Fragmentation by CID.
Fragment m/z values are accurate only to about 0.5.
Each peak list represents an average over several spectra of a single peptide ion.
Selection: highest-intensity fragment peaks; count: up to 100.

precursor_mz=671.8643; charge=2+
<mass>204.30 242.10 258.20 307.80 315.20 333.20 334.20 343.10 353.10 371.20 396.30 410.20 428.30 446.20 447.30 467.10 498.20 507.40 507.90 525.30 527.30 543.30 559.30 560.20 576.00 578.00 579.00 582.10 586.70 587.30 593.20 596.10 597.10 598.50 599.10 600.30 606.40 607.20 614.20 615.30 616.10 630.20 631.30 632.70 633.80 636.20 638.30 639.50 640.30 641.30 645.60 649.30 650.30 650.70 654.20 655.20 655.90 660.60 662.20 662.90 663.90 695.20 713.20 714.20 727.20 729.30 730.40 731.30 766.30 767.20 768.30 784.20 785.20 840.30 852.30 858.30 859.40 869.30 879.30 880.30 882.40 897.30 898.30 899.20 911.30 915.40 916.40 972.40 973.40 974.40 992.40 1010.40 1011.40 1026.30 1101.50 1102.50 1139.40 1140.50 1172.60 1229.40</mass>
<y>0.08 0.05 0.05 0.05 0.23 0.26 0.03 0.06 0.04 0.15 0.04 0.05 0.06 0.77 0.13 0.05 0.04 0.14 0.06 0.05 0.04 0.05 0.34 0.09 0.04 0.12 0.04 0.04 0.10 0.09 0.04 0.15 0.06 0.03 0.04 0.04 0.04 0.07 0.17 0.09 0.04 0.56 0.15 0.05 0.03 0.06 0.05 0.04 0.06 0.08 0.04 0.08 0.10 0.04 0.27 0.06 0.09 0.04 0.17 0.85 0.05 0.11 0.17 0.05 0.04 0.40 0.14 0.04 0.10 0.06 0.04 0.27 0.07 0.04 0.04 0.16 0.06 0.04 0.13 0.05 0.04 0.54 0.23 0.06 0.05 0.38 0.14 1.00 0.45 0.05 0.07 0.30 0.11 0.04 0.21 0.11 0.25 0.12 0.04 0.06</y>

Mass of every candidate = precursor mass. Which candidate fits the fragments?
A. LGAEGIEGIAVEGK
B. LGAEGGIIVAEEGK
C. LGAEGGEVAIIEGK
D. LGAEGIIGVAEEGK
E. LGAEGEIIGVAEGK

LGAEGGEVAIIEGK, candidate C.

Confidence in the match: 0.99
Matched peaks: {"972.40": "y10", "662.90": "parent-H2O²⁺", "446.20": "y4", "630.20": "y6", "897.30": "b10", "973.40": "y10 M+1", "729.30": "y7", "915.40": "y9", "559.30": "y5", "1010.40": "b11", "784.20": "b9", "333.20": "y3", "1139.40": "b12", "898.30": "b10 M+1", "1101.50": "y11", "713.20": "b8", "614.20": "b7", "858.30": "y8", "371.20": "b4", "631.30": "y6 M+1", "596.10": "b7-H2O", "730.40": "y7 M+1", "916.40": "y9 M+1", "879.30": "b10-H2O", "447.30": "y4 M+1", "1140.50": "b12 M+1", "1011.40": "b11 M+1", "1102.50": "y11 M+1", "695.20": "b8-H2O", "586.70": "y12²⁺", "766.30": "b9-H2O", "615.30": "b7 M+1", "560.20": "y5 M+1", "785.20": "b9 M+1", "992.40": "b11-H2O", "343.10": "a4", "859.40": "y8 M+1", "1229.40": "y13", "767.20": "b9-H2O M+1", "597.10": "b7-H2O M+1", "714.20": "b8 M+1", "880.30": "b10-H2O M+1", "467.10": "b6-H2O", "242.10": "b3", "410.20": "b5-H2O", "840.30": "y8-H2O", "1172.60": "y12", "353.10": "b4-H2O"}